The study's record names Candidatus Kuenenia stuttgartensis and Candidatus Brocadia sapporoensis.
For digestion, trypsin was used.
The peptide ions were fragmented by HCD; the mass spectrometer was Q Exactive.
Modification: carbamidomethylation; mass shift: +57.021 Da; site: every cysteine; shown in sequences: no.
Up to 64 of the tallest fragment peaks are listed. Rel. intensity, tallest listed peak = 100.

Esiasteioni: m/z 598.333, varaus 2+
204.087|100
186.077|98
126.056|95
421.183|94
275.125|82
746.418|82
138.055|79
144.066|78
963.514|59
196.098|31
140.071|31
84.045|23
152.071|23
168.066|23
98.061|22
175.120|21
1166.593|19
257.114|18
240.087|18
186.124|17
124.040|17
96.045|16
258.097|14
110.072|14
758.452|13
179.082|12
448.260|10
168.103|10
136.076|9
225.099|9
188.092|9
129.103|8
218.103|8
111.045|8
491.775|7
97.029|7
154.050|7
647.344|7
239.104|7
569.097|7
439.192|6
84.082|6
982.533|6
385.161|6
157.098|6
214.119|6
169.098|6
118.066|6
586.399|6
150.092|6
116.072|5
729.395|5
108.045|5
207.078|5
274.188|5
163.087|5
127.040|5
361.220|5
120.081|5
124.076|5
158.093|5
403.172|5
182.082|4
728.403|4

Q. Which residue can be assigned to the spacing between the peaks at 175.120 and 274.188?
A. Difference 99.068, in line with valine (V) (residue mass 99.068).

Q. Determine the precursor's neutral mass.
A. The expression (m/z − 1.00728) × 2 evaluates to 1194.651 Da.

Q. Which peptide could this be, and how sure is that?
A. NVSHGDIKAVR
ID confidence: 99%

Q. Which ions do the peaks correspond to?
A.
421.183,b4-NH3
175.120,y1
186.124,a2
110.072,immonium H
758.452,y7
448.260,y8^2
491.775,y9^2
84.082,immonium K-NH3
982.533,y9
214.119,b2
586.399,y5
274.188,y2
158.093,y1-NH3

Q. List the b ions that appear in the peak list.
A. b2.

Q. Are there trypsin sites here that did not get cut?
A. The number of missed sites is 1: after K8.